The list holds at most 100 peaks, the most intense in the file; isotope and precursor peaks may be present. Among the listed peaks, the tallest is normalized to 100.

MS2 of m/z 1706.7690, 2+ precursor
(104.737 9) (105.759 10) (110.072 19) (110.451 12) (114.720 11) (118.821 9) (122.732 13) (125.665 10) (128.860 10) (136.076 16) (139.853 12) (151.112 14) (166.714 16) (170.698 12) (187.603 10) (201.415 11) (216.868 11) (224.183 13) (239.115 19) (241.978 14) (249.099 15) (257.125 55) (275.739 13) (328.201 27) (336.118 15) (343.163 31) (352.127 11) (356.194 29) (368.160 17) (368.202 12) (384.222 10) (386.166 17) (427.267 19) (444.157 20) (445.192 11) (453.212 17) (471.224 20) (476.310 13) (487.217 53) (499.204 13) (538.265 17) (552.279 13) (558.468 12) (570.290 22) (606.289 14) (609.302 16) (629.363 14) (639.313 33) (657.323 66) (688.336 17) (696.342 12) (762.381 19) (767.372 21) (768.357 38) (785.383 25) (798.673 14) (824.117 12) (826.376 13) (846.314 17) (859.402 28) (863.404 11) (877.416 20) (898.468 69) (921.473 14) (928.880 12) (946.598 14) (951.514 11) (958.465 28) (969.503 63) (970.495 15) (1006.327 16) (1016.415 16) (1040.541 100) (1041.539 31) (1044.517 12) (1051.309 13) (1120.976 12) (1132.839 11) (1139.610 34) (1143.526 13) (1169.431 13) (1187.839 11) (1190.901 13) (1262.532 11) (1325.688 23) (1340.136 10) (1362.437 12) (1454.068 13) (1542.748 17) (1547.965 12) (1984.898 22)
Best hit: VGAGGLDGYSVEYC(cam)PEGC(cam)SEWVAALQGLTEHT
Estimated probability: 0.90
Could also be: none
Chemical formula: C147H218N38O52S2
Mass error: +6.2 ppm
Explained intensity: 52%
Taxon: Homo sapiens
Precursor neutral mass: 3411.523 Da
Order not fixed by the main ion series: V1-D7, G8-S10, V11-C14, P15-E20, G27-L28, H31-T32
Explained peaks: 110.072 [imm H], 136.076 [imm Y], 239.115 [y2-H2O], 257.125 [y2], 336.118 [internal DGY], 343.163 [internal GGLD], 368.160 [y3-H2O], 384.222 [internal AALQ], 386.166 [y3], 444.157 [internal C(cam)PEG], 487.217 [y4], 552.279 [b7-H2O], 570.290 [b7], 609.302 [b8-H2O], 639.313 [y6-H2O], 657.323 [y6], 767.372 [y7-H2O], 768.357 [y7-NH3], 785.383 [y7], 859.402 [b10-H2O], 877.416 [b10], 898.468 [y8], 958.465 [b11-H2O], 969.503 [y9], 1040.541 [y10], 1041.539 [y10 iso1], 1139.610 [y11], 1325.688 [y12], 1984.898 [y18]

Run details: Sample from Homo sapiens. Recorded for this sample: clinical group: histologically normal; time: adult; material: heart; extract: basic reversed-phase peptide fractionation; method: basic reversed-phase fractionation, LTQ Orbitrap Velos; fraction: 23. The data were collected using HCD fragmentation.